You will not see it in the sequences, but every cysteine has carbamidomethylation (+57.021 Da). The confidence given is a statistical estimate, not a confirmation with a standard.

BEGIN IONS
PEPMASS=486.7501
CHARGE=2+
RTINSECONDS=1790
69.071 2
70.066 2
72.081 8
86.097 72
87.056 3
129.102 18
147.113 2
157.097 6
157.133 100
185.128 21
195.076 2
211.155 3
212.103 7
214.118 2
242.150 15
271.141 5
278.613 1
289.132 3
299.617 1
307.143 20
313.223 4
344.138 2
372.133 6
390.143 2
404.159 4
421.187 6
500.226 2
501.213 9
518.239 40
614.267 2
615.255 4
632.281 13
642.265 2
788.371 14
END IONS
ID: AIGVNPNCK 0.99
Formula: C40H69N13O13S; Explained intensity: 95%; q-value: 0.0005; Precursor neutral mass: 971.486 Da; Order not fixed by the main ion series: A1-I2
Peak annotations: 157.133 -> a_2, 86.097 -> imm L/I, 518.239 -> y_4, 185.128 -> b_2, 307.143 -> y_2, 129.102 -> y_1-H2O, 242.150 -> b_3, 788.371 -> y_7, 632.281 -> y_5, 501.213 -> y_4-NH3, 72.081 -> imm V, 212.103 -> int NP, 372.133 -> int PNC, 421.187 -> y_3, 157.097 -> int GV, 271.141 -> int GVN, 615.255 -> y_5-NH3, 404.159 -> y_3-NH3, 87.056 -> imm N, 289.132 -> y_2-H2O, 500.226 -> y_4-H2O, 70.066 -> imm P, 214.118 -> int VN, 147.113 -> y_1

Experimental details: Sample details: organism: human gut metagenome; material: feces; clinical group: idiopathic REM sleep behaviour disorder. Peptides were produced with trypsin as the protease. Which instrument? Q Exactive HF.